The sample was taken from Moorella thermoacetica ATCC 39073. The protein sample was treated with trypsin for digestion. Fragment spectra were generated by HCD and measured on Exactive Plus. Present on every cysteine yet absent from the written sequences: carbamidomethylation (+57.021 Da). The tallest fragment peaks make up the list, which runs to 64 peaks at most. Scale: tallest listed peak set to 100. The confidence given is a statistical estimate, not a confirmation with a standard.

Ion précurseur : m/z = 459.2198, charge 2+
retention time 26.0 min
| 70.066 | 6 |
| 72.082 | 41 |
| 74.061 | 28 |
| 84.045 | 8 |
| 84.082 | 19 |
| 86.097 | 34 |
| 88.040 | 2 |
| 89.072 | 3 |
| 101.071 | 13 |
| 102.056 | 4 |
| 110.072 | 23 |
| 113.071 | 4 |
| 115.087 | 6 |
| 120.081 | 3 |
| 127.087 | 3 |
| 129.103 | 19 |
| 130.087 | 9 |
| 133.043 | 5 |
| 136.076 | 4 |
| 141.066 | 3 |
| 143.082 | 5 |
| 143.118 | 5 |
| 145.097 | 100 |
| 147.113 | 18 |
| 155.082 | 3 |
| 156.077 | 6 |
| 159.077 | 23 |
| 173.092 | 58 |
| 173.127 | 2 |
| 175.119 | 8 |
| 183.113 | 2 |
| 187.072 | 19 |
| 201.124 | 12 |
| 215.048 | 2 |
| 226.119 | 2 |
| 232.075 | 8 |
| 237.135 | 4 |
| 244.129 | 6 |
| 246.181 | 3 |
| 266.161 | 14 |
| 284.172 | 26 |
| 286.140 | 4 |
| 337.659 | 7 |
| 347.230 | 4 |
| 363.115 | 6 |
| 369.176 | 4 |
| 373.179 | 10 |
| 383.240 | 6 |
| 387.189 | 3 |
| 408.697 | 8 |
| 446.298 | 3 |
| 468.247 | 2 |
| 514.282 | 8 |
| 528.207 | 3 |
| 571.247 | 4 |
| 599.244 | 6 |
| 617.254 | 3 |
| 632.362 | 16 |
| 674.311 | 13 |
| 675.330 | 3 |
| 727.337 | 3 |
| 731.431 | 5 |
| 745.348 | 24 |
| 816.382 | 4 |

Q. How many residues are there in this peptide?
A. It has 8 residues.

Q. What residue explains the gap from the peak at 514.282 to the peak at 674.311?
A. A gap of 160.029 fits cysteine (C) with carbamidomethylation, residue mass 160.031.

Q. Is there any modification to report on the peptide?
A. The answer is no.

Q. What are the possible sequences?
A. TAACMVHK, probability 99%

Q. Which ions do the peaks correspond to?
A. immonium V at 72.08; a1 at 74.06; immonium K-NH3 at 84.08; immonium H at 110.07; internal AA-CO at 115.09; y1-H2O at 129.10; y1-NH3 at 130.09; immonium C(cam) at 133.04; internal AA at 143.08; a2 at 145.10; y1 at 147.11; b2-H2O at 155.08; b2 at 173.09; b3-H2O at 226.12; internal AC at 232.08; internal VH at 237.14; b3 at 244.13; y2-H2O at 266.16; y2 at 284.17; y5^2 at 337.66; internal ACM at 363.12; y6^2 at 373.18; y3 at 383.24; y7^2 at 408.70; y4 at 514.28; internal CMVH at 528.21; y5 at 674.31; y6 at 745.35; y7 at 816.38